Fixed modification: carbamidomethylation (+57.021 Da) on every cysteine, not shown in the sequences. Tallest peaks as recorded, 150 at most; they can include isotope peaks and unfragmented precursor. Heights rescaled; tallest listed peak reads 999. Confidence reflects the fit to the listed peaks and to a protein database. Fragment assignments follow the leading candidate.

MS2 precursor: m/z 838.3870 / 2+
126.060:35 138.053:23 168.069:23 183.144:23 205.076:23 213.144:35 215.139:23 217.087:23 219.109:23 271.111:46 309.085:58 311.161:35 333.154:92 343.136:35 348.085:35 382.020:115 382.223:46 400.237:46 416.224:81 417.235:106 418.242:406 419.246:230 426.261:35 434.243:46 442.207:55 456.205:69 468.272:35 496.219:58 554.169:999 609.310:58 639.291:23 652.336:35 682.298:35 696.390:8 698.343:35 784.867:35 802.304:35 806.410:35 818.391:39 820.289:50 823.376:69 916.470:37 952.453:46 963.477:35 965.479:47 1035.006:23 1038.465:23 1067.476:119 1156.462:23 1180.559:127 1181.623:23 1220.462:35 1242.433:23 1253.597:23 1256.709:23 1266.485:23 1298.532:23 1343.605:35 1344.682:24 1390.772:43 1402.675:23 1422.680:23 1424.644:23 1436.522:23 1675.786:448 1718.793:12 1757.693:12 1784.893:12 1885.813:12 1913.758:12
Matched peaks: 1180.559 -> y10; 1067.476 -> y9; 333.154 -> b3; 496.219 -> b4; 609.310 -> b5; 952.453 -> y8; 652.336 -> y5; 1343.605 -> y11; 219.109 -> b2
Match: FANYIDENGNYSIR (prob. 90%)
Modifications: none; Monoisotopic mass: 1674.7638 Da; Precursor mass error: -2.6 ppm; Matched intensity: 13%; Backbone bonds with an ion: 6 of 13; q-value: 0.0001; Neutral mass: 1674.759 Da; Residues the ladder does not order: F1-A2, E7-G9, N10-R14

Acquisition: Recorded for this sample: organism: Physcomitrella patens. Protease used: trypsin. Instrument: TripleTOF 5600.